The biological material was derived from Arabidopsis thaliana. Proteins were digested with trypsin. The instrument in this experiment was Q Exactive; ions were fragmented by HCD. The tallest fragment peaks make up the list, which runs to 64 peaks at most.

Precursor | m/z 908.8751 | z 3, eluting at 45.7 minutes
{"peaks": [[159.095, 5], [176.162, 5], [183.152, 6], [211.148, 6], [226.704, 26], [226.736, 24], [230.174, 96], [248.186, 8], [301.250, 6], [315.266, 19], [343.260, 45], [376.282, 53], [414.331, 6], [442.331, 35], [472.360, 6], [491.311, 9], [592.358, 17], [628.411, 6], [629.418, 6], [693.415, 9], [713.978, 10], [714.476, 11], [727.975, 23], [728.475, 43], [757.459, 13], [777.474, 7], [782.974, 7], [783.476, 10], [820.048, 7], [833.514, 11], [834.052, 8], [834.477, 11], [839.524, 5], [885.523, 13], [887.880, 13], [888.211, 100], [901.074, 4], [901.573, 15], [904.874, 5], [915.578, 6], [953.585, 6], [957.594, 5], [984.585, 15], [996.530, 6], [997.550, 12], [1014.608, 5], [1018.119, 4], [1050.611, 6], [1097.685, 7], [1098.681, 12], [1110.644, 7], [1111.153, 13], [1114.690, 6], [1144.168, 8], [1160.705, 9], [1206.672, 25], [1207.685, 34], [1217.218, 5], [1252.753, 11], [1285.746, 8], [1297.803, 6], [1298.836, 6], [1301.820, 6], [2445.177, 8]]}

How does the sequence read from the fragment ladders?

Given a precursor m/z of 908.8751 and a charge of 3+, the neutral mass equals 2723.603 Da.

y-ion series, C-terminus onward, starting at 19.018 (water plus a proton):
y1 376.282: +357.264 = K(+229.16)
y2 491.311: +115.029 = D
y3 592.358: +101.047 = T
y4 693.415: +101.057 = T
Mass difference, last y ion to MH+: 2031.20 = unidentified residues

b series from the N-terminal end, starting value H+ (1.007):
b1 343.260: +342.253 = L/I with the terminal +229.16
b2 442.331: +99.071 = V
b3 628.411: +186.080 = W
b4 757.459: +129.048 = E
b5 885.523: +128.064 = Q
b6 984.585: +99.062 = V
b7 1097.685: +113.100 = L/I

b 1097.685 plus y 693.415 differs from the neutral mass plus two protons by 934.52 = unidentified residues

These steps get as far as [+229.1629]-LVWEQVL(934.52 Da)TTDK[+229.1629], leaving the gaps open. Each L may be isoleucine.

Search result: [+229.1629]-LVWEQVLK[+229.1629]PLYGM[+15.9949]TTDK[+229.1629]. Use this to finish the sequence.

934.52 Da is K[+229.1629]PLYGM[+15.9949], whose residues add up to 934.515.
Calculated mass 2723.554 Da; observed 2723.603 Da.

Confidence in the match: very high, 99%
Explained peaks: 159.095 immonium W, 230.174 whole tag, 315.266 a1, 343.260 b1, 376.282 y1, 414.331 a2, 442.331 b2, 491.311 y2, 592.358 y3, 628.411 b3, 693.415 y4, 727.975 b8^2, 757.459 b4, 885.523 b5, 984.585 b6, 996.530 y7-64, 1097.685 b7, 1206.672 y9-64, 1207.685 y9-64 M+1